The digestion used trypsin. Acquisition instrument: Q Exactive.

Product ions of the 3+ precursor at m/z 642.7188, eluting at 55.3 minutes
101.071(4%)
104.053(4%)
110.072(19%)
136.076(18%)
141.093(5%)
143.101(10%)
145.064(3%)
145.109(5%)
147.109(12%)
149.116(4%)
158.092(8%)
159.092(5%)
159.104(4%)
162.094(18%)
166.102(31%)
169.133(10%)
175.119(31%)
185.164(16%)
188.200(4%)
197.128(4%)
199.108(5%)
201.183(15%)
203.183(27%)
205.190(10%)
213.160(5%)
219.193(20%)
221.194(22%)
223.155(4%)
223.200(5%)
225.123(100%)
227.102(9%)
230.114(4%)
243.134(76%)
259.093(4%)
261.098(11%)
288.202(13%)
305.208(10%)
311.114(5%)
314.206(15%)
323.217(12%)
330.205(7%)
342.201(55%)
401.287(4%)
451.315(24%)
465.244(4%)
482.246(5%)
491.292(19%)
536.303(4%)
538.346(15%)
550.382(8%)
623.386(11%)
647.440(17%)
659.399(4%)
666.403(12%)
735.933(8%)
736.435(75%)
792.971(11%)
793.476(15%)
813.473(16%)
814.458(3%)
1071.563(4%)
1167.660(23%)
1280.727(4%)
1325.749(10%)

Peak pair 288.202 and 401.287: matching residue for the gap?
The residue mass of leucine or isoleucine (L/I) is 113.084, which matches the gap of 113.085.

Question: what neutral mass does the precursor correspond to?
By the relation M = (m/z − 1.00728) × 3, M is 1925.135 Da.

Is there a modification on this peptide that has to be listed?
Yes - acetylation on the N-terminus and an iTRAQ 8-plex tag on K7.

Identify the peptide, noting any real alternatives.
1. [Acetyl]-SLVIPEK[iTRAQ8plex]FQHILR (near certain, 99%)

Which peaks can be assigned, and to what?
{"225.123": "b2-H2O+", "243.134": "b2+", "736.435": "y9++", "342.201": "b3+", "175.119": "y1+", "110.072": "imm(H)", "185.164": "internal LV-CO", "813.473": "y6+", "314.206": "a3+", "793.476": "y10++ M+1", "538.346": "y4+", "288.202": "y2+", "666.403": "y5+", "792.971": "y10++", "623.386": "y7++", "227.102": "internal PE", "158.092": "y1-NH3+", "213.160": "internal LV", "199.108": "internal PE-CO", "101.071": "imm(Q)", "401.287": "y3+", "659.399": "internal PEK[iTRAQ8plex]"}

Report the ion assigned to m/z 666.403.
The annotation at m/z 666.403 is y5+, which stands for the last 5 residues (QHILR), charge 1+.

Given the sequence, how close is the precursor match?
Referenced to the computed m/z of 642.7208, the error is -3.1 ppm.

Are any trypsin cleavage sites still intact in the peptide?
After K7; 1 in total.